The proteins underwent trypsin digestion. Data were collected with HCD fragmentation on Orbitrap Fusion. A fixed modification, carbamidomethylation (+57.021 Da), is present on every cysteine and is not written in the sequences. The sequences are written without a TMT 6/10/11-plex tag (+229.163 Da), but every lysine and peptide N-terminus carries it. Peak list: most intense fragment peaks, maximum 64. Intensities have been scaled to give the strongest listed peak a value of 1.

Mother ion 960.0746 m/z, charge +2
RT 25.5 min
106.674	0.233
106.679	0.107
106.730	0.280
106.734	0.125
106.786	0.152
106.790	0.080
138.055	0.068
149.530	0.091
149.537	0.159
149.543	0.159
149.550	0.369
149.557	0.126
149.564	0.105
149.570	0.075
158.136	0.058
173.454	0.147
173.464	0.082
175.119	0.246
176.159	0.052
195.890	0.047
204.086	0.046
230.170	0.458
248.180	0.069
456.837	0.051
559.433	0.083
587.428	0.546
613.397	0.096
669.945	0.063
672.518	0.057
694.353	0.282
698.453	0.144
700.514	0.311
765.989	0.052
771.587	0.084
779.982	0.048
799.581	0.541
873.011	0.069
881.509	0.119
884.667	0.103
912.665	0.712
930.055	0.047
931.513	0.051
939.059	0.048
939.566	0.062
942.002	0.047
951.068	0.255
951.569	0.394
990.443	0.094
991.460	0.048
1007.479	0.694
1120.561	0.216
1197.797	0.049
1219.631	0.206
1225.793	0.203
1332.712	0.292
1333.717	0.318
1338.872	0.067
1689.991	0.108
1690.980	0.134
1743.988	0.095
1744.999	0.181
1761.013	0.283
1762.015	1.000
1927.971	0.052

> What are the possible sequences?
1) KLVIPSELGYGER (confident)

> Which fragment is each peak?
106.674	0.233 [?]
106.679	0.107 [?]
106.730	0.280 [?]
106.734	0.125 [?]
106.786	0.152 [?]
106.790	0.080 [?]
138.055	0.068 [?]
149.530	0.091 [?]
149.537	0.159 [?]
149.543	0.159 [?]
149.550	0.369 [?]
149.557	0.126 [?]
149.564	0.105 [?]
149.570	0.075 [?]
158.136	0.058 [?]
173.454	0.147 [?]
173.464	0.082 [?]
175.119	0.246 [y1]
176.159	0.052 [?]
195.890	0.047 [?]
204.086	0.046 [?]
230.170	0.458 [intact tag]
248.180	0.069 [?]
456.837	0.051 [?]
559.433	0.083 [a1]
587.428	0.546 [b1]
613.397	0.096 [b7++]
669.945	0.063 [b8++]
672.518	0.057 [a2]
694.353	0.282 [y6]
698.453	0.144 [b9++]
700.514	0.311 [b2]
765.989	0.052 [?]
771.587	0.084 [a3]
779.982	0.048 [b10++]
799.581	0.541 [b3]
873.011	0.069 [b12++]
881.509	0.119 [?]
884.667	0.103 [a4]
912.665	0.712 [b4]
930.055	0.047 [?]
931.513	0.051 [?]
939.059	0.048 [?]
939.566	0.062 [?]
942.002	0.047 [?]
951.068	0.255 [prec-H2O++]
951.569	0.394 [prec-H2O++ M+1]
990.443	0.094 [y9-NH3]
991.460	0.048 [?]
1007.479	0.694 [y9]
1120.561	0.216 [y10]
1197.797	0.049 [a7]
1219.631	0.206 [y11]
1225.793	0.203 [b7]
1332.712	0.292 [y12]
1333.717	0.318 [y12 M+1]
1338.872	0.067 [b8]
1689.991	0.108 [?]
1690.980	0.134 [?]
1743.988	0.095 [?]
1744.999	0.181 [?]
1761.013	0.283 [?]
1762.015	1.000 [?]
1927.971	0.052 [?]

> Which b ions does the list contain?
b1, b2, b3, b4, b7, b8, b9, b10 and b12.

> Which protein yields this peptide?
Peptidyl-prolyl cis-trans isomerase FKBP2 (FKBP2, P26885), residues 103 to 115.